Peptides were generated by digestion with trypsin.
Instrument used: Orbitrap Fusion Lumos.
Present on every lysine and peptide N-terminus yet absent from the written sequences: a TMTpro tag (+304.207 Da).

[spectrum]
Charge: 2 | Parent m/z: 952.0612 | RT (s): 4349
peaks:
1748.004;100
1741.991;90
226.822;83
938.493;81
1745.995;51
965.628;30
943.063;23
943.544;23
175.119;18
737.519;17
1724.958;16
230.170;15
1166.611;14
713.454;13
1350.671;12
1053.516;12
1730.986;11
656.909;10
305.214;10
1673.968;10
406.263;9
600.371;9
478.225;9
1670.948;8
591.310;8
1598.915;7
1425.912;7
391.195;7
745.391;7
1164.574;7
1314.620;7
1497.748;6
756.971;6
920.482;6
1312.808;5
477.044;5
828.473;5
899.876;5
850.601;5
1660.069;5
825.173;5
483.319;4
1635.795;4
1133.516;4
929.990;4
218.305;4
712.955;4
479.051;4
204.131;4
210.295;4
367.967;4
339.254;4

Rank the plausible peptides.
KIDFSLISSER [99%]

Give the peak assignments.
m/z 175.12: y1
m/z 391.20: y3
m/z 478.23: y4
m/z 591.31: y5
m/z 938.49: y8
m/z 1053.52: y9
m/z 1166.61: y10
m/z 737.52: b1
m/z 850.60: b2
m/z 965.63: b3
m/z 600.37: b5^2
m/z 1312.81: b6
m/z 656.91: b6^2
m/z 1425.91: b7
m/z 713.45: b7^2
m/z 756.97: b8^2
m/z 920.48: y8-H2O
m/z 943.06: precursor-H2O^2
m/z 943.54: precursor-NH3^2
m/z 305.21: cleaved tag

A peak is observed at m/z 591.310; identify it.
m/z 591.310 is due to y5, that is, the last 5 residues (ISSER), charge 1+.

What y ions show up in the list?
y1, y3, y4, y5, y8, y9 and y10.